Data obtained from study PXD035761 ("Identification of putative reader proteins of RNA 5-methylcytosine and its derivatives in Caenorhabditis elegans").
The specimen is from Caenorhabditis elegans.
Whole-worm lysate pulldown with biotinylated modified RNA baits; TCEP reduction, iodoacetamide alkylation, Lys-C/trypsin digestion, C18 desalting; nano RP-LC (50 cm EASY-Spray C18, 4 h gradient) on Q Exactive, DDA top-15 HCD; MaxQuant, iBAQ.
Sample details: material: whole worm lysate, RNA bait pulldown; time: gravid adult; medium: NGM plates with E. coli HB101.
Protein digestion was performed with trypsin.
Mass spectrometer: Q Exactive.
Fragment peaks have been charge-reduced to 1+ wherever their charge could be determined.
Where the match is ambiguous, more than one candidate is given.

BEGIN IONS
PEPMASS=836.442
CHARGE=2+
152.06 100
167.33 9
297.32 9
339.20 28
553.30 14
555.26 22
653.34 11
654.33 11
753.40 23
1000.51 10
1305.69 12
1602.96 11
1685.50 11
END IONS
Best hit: (pyro)-QVGVPLDNIVVFM(ox)NK
How sure: 0.90
Mods: cyclisation to pyroglutamate on the N-terminus and oxidation on M13; Formula: C76H122N18O22S; Share of listed intensity explained: 30%; Bond coverage: 4 of 14; Residues whose order the peaks leave open: Q1-V4, P5-I9, F12-K15
Peak identities: 553.30: int. PLDNI, 555.26: y4, 654.33: y5, 753.40: y6, 1305.69: y11